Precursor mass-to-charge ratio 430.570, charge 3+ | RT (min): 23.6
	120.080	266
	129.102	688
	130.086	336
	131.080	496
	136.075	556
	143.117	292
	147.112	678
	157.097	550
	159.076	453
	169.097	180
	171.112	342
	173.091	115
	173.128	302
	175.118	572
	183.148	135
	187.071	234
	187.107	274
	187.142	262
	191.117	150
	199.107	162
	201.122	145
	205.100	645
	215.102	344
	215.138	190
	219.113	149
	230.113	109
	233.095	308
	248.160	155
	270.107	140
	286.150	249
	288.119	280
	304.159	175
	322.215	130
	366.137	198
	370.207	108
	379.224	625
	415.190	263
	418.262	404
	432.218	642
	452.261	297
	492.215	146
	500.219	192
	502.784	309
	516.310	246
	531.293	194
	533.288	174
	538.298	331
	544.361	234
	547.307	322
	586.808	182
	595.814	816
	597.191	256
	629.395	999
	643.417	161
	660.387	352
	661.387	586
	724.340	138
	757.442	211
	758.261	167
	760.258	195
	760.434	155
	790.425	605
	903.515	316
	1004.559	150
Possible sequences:
#1 VDATIEKDLGTK: almost certain
Modified residues: none; Calculated mass: 1288.6874 Da; Intensity explained: 37%; Backbone bonds with an ion: 10 of 11; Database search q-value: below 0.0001; Neutral mass: 1288.688 Da
Ions assigned:
129.102: y1-H2O
130.086: y1-NH3
147.112: y1
187.107: a2
201.122: y4-NH3^2
215.102: b2
248.160: y2
270.107: internal-DAT-H2O
288.119: internal-DAT
370.207: b7-H2O^2
418.262: y4
452.261: y8^2
502.784: y9^2
533.288: y5
538.298: y10^2
586.808: y11-H2O^2
595.814: y11^2
661.387: y6
790.425: y7
903.515: y8
1004.559: y9

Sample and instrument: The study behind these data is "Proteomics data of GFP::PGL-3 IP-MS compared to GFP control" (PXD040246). The sample comes from Caenorhabditis elegans. Recorded for this sample: material: embryos; treatment: heat stress (26 °C); extract: GFP-Trap immunoprecipitation. For digestion, trypsin was used. Run on Orbitrap Exploris 480, fragmented with HCD.